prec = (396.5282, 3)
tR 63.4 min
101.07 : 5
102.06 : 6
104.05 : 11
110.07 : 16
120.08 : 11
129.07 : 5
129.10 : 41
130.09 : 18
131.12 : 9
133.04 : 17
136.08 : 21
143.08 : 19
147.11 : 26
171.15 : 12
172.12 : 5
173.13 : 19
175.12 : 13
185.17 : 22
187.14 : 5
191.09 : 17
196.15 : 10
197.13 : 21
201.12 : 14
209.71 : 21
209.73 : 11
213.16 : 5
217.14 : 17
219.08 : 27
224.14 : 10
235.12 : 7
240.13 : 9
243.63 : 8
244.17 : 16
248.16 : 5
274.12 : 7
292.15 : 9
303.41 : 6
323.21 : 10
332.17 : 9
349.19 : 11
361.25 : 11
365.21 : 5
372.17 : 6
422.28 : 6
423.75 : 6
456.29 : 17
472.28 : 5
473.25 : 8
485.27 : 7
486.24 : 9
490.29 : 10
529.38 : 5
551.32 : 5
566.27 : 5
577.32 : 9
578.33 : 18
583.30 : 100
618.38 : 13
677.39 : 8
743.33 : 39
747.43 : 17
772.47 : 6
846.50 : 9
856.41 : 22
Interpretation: LSMLC[Carbamidomethyl]PHSSR
Assignment confidence: 0.99
Could also be: n/a
Mods: carbamidomethylation on C5
Chemical formula: C48H82N16O15S2
Matched intensity: 35%
Bonds covered: 7 of 9
Measured neutral mass: 1186.563 Da
Residues the ladder does not order: L1-S2
Ion assignments: 175.12 -> y1 +R; 349.19 -> y3 +SS; 486.24 -> y4 +H; 243.63 -> y4^2+; 583.30 -> y5 +P; 292.15 -> y5^2+; 743.33 -> y6 +C[Carbamidomethyl]; 372.17 -> y6^2+; 856.41 -> y7 +L; 201.12 -> b2 +LS; 332.17 -> b3 +M; 566.27 -> y5-NH3; 173.13 -> a2; 104.05 -> imm M; 110.07 -> imm H; 133.04 -> imm C(cam)

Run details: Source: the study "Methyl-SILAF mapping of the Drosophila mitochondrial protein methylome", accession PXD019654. The material is from Drosophila melanogaster. The proteins underwent trypsin digestion. Fragmentation was carried out by HCD.